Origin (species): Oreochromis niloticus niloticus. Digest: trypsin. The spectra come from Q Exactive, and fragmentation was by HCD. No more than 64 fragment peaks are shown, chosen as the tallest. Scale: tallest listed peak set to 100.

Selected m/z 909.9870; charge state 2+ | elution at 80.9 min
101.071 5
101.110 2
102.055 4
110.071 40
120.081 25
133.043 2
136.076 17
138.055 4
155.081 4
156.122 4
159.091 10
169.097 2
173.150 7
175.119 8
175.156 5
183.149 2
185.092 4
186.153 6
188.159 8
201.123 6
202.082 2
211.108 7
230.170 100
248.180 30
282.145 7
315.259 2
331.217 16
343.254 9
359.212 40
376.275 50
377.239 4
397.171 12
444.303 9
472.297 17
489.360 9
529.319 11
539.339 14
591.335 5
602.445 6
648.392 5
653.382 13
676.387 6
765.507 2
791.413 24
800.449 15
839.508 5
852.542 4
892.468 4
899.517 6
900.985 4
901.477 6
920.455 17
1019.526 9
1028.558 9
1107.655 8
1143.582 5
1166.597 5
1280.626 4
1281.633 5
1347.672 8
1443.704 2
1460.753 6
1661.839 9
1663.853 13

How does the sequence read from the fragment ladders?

The neutral mass is 1817.959 Da for the 2+ precursor at m/z 909.9870.

y ions: C-terminus first, starting mass water plus a proton (19.018):
y1 376.275: +357.257 = K(+229.16)
y2 539.339: +163.064 = Y
y3 653.382: +114.043 = N
y4 800.449: +147.067 = F
y5 899.517: +99.068 = V
y6 1028.558: +129.041 = E
y7 1143.582: +115.024 = D
y9 1347.672: +204.090 = perhaps F + G (order unknown)
y10 1460.753: +113.081 = L/I
MH+ exceeds the last y ion by 358.21, corresponding to E with the terminal +229.16

From the N-terminus, the b series, with one proton (1.007) as its origin:
b1 359.212: +358.205 = E with the terminal +229.16
b2 472.297: +113.085 = L/I
b3 529.319: +57.022 = G
b4 676.387: +147.068 = F
b5 791.413: +115.026 = D
b6 920.455: +129.042 = E
b7 1019.526: +99.071 = V
b8 1166.597: +147.071 = F
b9 1280.626: +114.029 = N
b10 1443.704: +163.078 = Y
How far from the last b ion to MH+ minus water? 357.25 = K(+229.16)

Spectrum assigned to (+229.16)-ELGFDEVFNYK(+229.16) (calc. 1817.961 Da). Telling L from I takes more than these masses.

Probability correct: 99%
Fragment matches: 102.055: E immonium, 120.081: F immonium, 136.076: Y immonium, 230.170: intact tag, 331.217: a1+, 359.212: b1+, 376.275: y1+, 444.303: a2+, 472.297: b2+, 529.319: b3+, 539.339: y2+, 648.392: a4+, 653.382: y3+, 676.387: b4+, 791.413: b5+, 800.449: y4+, 899.517: y5+, 900.985: precursor-H2O++, 901.477: precursor-NH3++, 920.455: b6+, 1019.526: b7+, 1028.558: y6+, 1143.582: y7+, 1166.597: b8+, 1280.626: b9+, 1281.633: b9+ M+1, 1347.672: y9+, 1443.704: b10+, 1460.753: y10+